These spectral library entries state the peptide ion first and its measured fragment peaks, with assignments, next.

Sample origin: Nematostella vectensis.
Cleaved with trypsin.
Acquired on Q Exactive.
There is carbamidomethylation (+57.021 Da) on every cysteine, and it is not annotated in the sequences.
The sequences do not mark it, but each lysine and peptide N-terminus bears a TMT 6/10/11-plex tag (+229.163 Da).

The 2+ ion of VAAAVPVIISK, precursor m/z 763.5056
110.071|16
120.080|6
136.075|5
169.133|7 "int VP-CO"
175.118|6
176.159|15
188.159|8
197.127|11 "int VP"
212.102|5
230.169|90 "intact tag"
248.180|10
301.242|21 "a1"
310.211|10 "int PVI"
329.237|32 "b1"
331.218|5
376.274|32 "y1"
400.274|26 "b2"
402.256|6
463.305|35 "y2"
471.311|39 "b3"
514.357|5
542.347|93 "b4"
576.389|25 "y3"
613.421|10 "a5"
641.415|84 "b5"
689.472|14 "y4"
728.476|5
837.532|8 "b7"
885.512|5
885.593|100 "y6"
950.621|7 "b8"
984.661|13 "y7"
1011.620|4
1055.699|10 "y8"
1063.715|4
1126.732|9 "y9"
1160.663|9
1197.767|14 "y10"
1367.876|6
1368.886|20
P(correct): 0.99

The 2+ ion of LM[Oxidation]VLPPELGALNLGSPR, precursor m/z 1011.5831
110.071|4
175.118|6 "y1"
176.159|5
188.159|3
230.169|36 "intact tag"
255.144|6 "y2-NH3"
272.170|3 "y2"
273.211|4
301.205|8
315.258|13 "a1"
343.252|23 "b1"
414.289|7
426.289|15 "b2-CH4SO"
471.347|6
490.287|13 "b2"
497.362|6
525.357|30 "b3-CH4SO"
527.372|7
561.359|9 "a3"
589.355|19 "b3"
610.445|6
638.441|32 "b4-CH4SO"
640.455|3
674.443|5 "a4"
702.438|22 "b4"
944.540|3
997.573|8 "y10"
1126.621|4 "y11"
1223.669|11 "y12"
1302.711|3 "y13-H2O"
1320.719|100 "y13"
1374.728|6
1433.801|15 "y14"
1532.868|6 "y15"
1615.907|12 "y16-CH4SO"
1800.029|4
1801.024|13
1863.935|3
1864.977|5
1958.154|59
P(correct): 0.99

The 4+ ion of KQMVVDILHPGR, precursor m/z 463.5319
110.071|67 "imm. H"
111.073|3 "imm. H 13C"
120.080|5
158.092|2 "y1-NH3"
172.107|3
175.118|18 "y1"
230.169|13 "intact tag"
232.139|3 "y2"
248.179|5
251.149|2 "int LH"
256.148|3
257.169|11
301.169|17
312.165|6 "y3-NH3"
314.682|2
329.191|41 "y3"
343.253|2
376.274|13
457.608|4
466.250|20 "y4"
490.320|3
513.332|5
577.351|8
579.335|4 "y5"
579.845|9
628.359|3
690.436|4
693.428|3 "b8++"
715.483|7 "b2"
846.523|11 "b3"
876.495|5
917.595|5 "a4"
945.590|13 "b4"
1002.558|3
1044.660|6 "b5"
1087.701|2
1159.685|100 "b6"
1230.788|2
1272.769|14 "b7"
1387.951|15
P(correct): 0.99